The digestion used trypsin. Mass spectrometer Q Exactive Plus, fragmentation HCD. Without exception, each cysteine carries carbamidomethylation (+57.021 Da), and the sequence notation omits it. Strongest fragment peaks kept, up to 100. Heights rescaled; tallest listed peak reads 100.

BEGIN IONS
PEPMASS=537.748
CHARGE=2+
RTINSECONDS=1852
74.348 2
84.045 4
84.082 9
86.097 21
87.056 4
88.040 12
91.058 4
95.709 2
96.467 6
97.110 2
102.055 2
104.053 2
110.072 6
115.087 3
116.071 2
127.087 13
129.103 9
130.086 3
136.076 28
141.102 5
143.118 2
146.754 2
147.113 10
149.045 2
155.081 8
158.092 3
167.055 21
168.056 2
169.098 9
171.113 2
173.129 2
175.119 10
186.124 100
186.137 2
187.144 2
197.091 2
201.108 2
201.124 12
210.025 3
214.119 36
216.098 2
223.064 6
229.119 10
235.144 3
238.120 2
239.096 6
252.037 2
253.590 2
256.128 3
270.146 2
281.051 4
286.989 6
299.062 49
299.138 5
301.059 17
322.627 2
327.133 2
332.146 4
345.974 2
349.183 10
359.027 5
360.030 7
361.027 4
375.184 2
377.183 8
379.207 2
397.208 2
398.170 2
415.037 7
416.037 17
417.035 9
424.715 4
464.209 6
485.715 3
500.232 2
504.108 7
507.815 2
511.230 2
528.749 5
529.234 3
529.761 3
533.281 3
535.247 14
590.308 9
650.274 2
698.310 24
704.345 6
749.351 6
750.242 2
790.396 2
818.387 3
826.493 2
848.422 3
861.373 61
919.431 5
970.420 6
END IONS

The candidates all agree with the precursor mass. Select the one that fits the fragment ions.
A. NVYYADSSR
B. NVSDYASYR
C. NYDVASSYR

NVYYADSSR, labeled A.

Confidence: 99%
Fragment ions:
a1: 87.056
imm. D: 88.040
imm. Y: 136.076
y1-NH3: 158.092
y1: 175.119
a2: 186.124
b2-NH3: 197.091
b2: 214.119
internal-YY-CO: 299.138
internal-YY: 327.133
y3: 349.183
b3: 377.183
internal-YYA: 398.170
y4: 464.209
parent-NH3++: 529.234
y5: 535.247
y6: 698.310
y7: 861.373